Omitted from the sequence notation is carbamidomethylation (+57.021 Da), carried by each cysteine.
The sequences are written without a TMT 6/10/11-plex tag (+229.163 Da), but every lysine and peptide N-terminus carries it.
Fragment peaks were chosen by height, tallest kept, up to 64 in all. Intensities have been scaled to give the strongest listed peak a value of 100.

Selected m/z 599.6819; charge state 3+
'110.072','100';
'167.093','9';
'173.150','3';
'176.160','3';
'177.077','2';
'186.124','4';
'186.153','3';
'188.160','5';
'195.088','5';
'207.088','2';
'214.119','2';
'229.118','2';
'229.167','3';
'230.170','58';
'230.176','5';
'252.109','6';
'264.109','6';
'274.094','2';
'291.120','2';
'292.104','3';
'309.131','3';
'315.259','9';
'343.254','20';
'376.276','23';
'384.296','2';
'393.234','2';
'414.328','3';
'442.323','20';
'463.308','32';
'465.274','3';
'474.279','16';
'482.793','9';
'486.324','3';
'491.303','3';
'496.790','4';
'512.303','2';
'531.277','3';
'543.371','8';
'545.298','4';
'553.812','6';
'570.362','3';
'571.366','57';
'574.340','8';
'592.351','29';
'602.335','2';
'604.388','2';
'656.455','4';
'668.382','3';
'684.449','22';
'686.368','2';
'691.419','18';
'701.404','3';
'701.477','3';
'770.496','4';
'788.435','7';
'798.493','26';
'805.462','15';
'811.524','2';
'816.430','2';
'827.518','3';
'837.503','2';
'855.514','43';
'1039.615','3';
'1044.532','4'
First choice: LVEINGHNVESK
Probability: 99%
Mods: only the fixed ones | Chemical formula: C73[13C]8H135N19[15N]2O24 | Calculated monoisotopic mass: 1796.0198 Da | Mass error: +2.3 ppm | Matched intensity: 83% | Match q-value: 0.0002 | Protein: Unconventional myosin-XVIIIa (MYO18A, Q92614) | Taxon: Homo sapiens
Fragment ions: imm. H at 110.072 | int GH-CO at 167.093 | int NV-CO at 186.124 | int GH at 195.088 | int NV at 214.119 | int VE at 229.118 | cleaved tag at 230.170 | int HN at 252.109 | int NGH at 309.131 | a1 at 315.259 | b1 at 343.254 | y1 at 376.276 | a2 at 414.328 | b2 at 442.323 | y2 at 463.308 | b7++ at 496.790 | a3 at 543.371 | b8-NH3++ at 545.298 | b8++ at 553.812 | b3 at 571.366 | y3-H2O at 574.340 | y3 at 592.351 | a4 at 656.455 | b4 at 684.449 | y4 at 691.419 | a5 at 770.496 | y5-NH3 at 788.435 | b5 at 798.493 | y5 at 805.462 | a6 at 827.518 | b6-H2O at 837.503 | b6 at 855.514

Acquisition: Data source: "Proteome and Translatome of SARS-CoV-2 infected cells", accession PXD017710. Derived from Homo sapiens. Sample details: run type: fraction series; material: cells; fraction: 4. The peptides result from digestion with trypsin. Spectra were recorded on Q Exactive HF using HCD fragmentation.